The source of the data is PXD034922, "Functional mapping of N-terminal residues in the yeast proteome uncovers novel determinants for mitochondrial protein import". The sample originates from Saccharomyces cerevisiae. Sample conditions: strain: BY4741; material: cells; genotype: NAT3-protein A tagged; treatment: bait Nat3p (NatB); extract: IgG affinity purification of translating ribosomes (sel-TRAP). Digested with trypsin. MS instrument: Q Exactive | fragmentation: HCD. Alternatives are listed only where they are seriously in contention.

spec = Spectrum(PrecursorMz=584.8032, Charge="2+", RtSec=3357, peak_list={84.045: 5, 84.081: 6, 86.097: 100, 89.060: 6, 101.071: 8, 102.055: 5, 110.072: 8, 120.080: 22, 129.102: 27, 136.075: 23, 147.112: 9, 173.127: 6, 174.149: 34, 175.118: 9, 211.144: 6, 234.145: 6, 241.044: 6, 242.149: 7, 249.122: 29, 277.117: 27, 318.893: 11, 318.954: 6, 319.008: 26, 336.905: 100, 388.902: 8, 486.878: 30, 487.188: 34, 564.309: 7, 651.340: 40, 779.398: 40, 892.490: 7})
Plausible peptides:
1. EFIQSFIER (99%)
Mods: none | Elemental formula: C54H81N13O16 | Calculated monoisotopic mass: 1167.5924 Da | Precursor error: -0.5 ppm | Bond coverage: 5 of 8 | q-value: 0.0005 | Protein match: Translation machinery-associated protein 16 (TMA16, Q08687) | Residues: 86-94 | Residues whose order the peaks leave open: E1-F2, F6-E8
Annotation: Imm-L/I (86.097), y6 (779.398), y5 (651.340), a2 (249.122), b2 (277.117), Imm-F (120.080), y1 (175.118), Imm-Q (101.071), y7 (892.490), y4 (564.309), internal IQ (242.149), a1 (102.055), Imm-E-H2O (84.045)